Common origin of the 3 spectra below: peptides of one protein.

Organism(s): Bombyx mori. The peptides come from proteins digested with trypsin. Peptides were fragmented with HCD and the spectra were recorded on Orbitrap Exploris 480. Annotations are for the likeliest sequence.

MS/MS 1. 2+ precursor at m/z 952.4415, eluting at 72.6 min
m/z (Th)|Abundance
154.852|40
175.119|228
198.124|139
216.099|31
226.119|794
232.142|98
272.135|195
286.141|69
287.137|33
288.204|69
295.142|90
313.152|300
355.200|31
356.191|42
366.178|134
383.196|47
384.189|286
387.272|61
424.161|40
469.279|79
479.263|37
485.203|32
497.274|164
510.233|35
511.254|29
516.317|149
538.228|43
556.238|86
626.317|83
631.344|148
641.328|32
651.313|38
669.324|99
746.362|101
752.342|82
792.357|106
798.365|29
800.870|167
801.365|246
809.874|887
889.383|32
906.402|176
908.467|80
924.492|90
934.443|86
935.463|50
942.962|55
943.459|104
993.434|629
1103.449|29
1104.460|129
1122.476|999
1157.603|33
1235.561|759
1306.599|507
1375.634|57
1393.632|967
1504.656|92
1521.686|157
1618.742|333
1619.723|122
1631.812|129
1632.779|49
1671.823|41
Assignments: y1 175.12, y2 288.20, y3 387.27, y4 516.32, y5 631.34, y7 906.40, y8 993.43, y9 1122.48, y10 1235.56, y11 1306.60, y12 1393.63, y13 1521.69, y14 1618.74, y14++ 809.87, b3 286.14, b4 383.20, b5 511.25, b7 669.32, y7-NH3 889.38, y9-H2O 1104.46, y13-NH3 1504.66, y13-H2O++ 752.34, y14-H2O++ 800.87, y14-NH3++ 801.37, b7-H2O 651.31, a4 355.20, a7 641.33, int(PQ-CO) 198.12, int(QS) 216.10, int(PQ) 226.12, int(QSA) 287.14, int(PQS-H2O) 295.14, int(PQS) 313.15, int(PQSA) 384.19, int(PQSAI) 497.27, int(PQSAIE) 626.32
Likeliest peptide: GDIPQSAIESC(cam)DDEVIR
Posterior probability: 0.99

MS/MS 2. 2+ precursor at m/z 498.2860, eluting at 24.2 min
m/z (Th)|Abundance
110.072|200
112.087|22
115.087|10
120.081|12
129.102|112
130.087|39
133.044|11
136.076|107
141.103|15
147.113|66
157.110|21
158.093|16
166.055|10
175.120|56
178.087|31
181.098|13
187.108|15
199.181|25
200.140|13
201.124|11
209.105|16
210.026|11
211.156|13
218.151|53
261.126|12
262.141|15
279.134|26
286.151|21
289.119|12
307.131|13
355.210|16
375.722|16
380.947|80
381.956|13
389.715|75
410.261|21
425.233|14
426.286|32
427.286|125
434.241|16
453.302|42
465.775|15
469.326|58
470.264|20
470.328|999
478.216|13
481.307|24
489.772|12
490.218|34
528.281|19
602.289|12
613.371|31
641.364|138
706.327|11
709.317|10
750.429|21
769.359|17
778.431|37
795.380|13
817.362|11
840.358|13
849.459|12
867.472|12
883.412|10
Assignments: y1 147.11, y2 218.15, y3 355.21, b2 286.15, b4 528.28, b5 641.36, b6++ 389.72, b7 849.46, b7++ 425.23, y1-H2O 129.10, y1-NH3 130.09, y2-H2O 200.14, y2-NH3 201.12, a5 613.37, precursor-NH3++ 489.77, H immonium 110.07, R-NH3 immonium 112.09
Likeliest peptide: REELLHAK
Posterior probability: 0.99

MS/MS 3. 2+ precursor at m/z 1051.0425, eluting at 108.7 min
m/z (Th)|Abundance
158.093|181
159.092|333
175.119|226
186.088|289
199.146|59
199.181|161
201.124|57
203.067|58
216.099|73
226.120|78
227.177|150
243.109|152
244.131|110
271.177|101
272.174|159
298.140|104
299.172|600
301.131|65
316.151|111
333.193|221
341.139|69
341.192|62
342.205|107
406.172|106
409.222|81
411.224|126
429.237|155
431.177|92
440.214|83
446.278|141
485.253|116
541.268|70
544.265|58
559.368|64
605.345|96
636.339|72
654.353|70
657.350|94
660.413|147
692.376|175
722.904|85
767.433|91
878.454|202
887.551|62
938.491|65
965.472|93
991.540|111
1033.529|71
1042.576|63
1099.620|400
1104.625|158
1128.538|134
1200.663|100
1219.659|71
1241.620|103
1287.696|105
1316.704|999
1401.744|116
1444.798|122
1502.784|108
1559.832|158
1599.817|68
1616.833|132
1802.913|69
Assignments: y2 333.19, y3 446.28, y4 559.37, y5 660.41, y9 1099.62, y10 1200.66, y11 1287.70, y12 1401.74, y13 1502.78, y14 1616.83, y15 1802.91, b2 186.09, b3 299.17, b4 485.25, y12-H2O++ 692.38, y14-NH3 1599.82, a2 158.09, a3 271.18, int(PDQV) 440.21, int(PDQVT) 541.27, W immonium 159.09
Likeliest peptide: NALWNTNSTPDQVTLLWK
Posterior probability: 0.99

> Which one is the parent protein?
TSP C-terminal domain-containing protein (A0A8R2R0G2).

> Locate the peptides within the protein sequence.
REELLHAK (60-67), GDIPQSAIESCDDEVIR (233-249), NALWNTNSTPDQVTLLWK (1014-1031).

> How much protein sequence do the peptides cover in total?
43 of 1131 amino acid residues (4%).